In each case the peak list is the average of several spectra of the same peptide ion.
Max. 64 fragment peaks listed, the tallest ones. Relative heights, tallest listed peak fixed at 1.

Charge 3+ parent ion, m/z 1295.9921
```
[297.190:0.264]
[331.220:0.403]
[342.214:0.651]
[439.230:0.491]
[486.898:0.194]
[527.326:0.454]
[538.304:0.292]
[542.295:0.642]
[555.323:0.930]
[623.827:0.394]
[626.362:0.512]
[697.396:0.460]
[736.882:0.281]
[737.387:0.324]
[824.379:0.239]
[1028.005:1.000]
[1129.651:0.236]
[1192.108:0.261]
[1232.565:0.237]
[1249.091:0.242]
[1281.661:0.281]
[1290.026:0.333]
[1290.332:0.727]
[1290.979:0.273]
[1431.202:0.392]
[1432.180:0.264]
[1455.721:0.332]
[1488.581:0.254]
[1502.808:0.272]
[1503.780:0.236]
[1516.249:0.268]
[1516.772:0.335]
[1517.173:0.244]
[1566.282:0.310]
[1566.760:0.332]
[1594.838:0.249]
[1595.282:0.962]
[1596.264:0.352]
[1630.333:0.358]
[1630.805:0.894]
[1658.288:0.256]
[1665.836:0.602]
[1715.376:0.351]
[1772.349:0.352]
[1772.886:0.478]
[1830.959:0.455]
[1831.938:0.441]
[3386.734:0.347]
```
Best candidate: KGGVNVAAGTGISN[Deamidated]YINTIPVEEQPEYPGNLELERR
Conf.: 0.75
Alternatives: KGGVNVAAGTGISNYIN[Deamidated]TIPVEEQPEYPGNLELERR, probability 0.15
The doubt is over which residue is modified.
Fragment annotation, assuming the first: 331.220 [y(2)]; 542.295 [y(9)²⁺]; 623.827 [y(10)²⁺]; 736.882 [y(12)²⁺]; 1028.005 [y(17)²⁺]; 1192.108 [y(20)²⁺]; 1431.202 [y(24)²⁺]; 1516.249 [y(26)²⁺]; 1566.760 [y(27)²⁺]; 1595.282 [y(28)²⁺]; 1630.805 [y(29)²⁺]; 1772.886 [y(32)²⁺]; 342.214 [b(4)]; 555.323 [b(6)]; 626.362 [b(7)]; 697.396 [b(8)]; 1503.780 [b(16)]; 1831.938 [b(19)]; 1455.721 [y(12)-NH3]; 439.230 [b(5)-NH3]; 538.304 [b(6)-NH3]; 737.387 [b(9)-NH3]; 527.326 [a(6)]; 1290.332 [p-NH3³⁺]; 1516.772 [y(26)²⁺ isotope]

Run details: This one is from Escherichia coli. The fragments were produced by HCD.